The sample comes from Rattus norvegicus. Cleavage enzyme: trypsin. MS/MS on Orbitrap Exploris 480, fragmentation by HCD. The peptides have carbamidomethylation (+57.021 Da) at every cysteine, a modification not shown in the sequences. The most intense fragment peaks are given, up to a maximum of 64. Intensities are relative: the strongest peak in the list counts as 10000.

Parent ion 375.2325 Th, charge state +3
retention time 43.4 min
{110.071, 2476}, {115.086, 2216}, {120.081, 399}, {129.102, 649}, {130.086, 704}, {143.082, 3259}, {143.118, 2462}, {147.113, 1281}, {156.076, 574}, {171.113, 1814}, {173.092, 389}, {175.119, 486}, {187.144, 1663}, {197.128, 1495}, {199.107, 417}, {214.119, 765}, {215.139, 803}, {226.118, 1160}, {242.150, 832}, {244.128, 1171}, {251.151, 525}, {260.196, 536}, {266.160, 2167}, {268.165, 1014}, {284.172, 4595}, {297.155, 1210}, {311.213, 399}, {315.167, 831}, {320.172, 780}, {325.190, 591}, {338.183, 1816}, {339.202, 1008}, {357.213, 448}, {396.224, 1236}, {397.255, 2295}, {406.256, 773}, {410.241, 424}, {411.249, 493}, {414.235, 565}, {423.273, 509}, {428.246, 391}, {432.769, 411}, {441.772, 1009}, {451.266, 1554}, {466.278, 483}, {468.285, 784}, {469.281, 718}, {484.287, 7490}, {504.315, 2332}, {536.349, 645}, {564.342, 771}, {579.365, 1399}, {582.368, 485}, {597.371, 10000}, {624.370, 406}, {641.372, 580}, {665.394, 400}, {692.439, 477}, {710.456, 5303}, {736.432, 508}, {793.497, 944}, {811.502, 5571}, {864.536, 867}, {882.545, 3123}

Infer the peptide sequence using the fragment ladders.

The precursor is at m/z 375.2325, its charge is 3+, and its neutral mass is 1122.676 Da.

y ions: C-terminus first, starting mass water plus a proton (19.018):
y1 147.113: +128.095 = K
y2 284.172: +137.059 = H
y3 397.255: +113.083 = L/I
y4 484.287: +87.032 = S
y5 597.371: +113.084 = L/I
y6 710.456: +113.085 = L/I
y7 811.502: +101.046 = T
y8 882.545: +71.043 = A
Gap between the last y ion and the whole peptide (MH+): 241.14 = a mass that would fit L/I + Q

With a proton (1.007) as the starting point, the b ladder from the N-terminus reads:
b2 171.113: +170.106 = a mass that would fit A + V, or G + L/I
b3 242.150: +71.037 = A
b5 414.235: +172.085 = a mass that would fit A + T

Partial sequence: <gap 170.106>AATLLSLHK. Any L could be I.

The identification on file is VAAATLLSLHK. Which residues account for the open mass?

VA weighs 170.106, for the gap of 170.106.
Total: 1122.676 Da calculated, 1122.676 Da from the precursor.

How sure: 99%
Peak labels:
  597.371 y5
  484.287 y4
  811.502 y7
  710.456 y6
  284.172 y2
  143.082 int. AA
  882.545 y8
  110.071 imm. H
  143.118 a2
  397.255 y3
  115.086 int. AA-CO
  266.160 y2-H2O
  338.183 int. SLH
  171.113 b2
  187.144 int. TL-CO
  451.266 int. LSLH
  197.128 int. TL-H2O
  579.365 y5-H2O
  147.113 y1
  396.224 b5-H2O
  244.128 int. AAT
  226.118 int. AAT-H2O
  441.772 y8++
  793.497 y7-H2O
  864.536 y8-H2O
  242.150 b3
  315.167 int. AAAT
  215.139 int. TL
  468.285 y9-H2O++
  320.172 int. SLH-H2O
  406.256 y7++
  214.119 int. AAA
  130.086 y1-NH3
  129.102 y1-H2O
  414.235 b5
  251.151 int. LH
  466.278 y4-H2O
  692.439 y6-H2O
  357.213 int. AATL
  432.769 y8-H2O++
  173.092 int. AT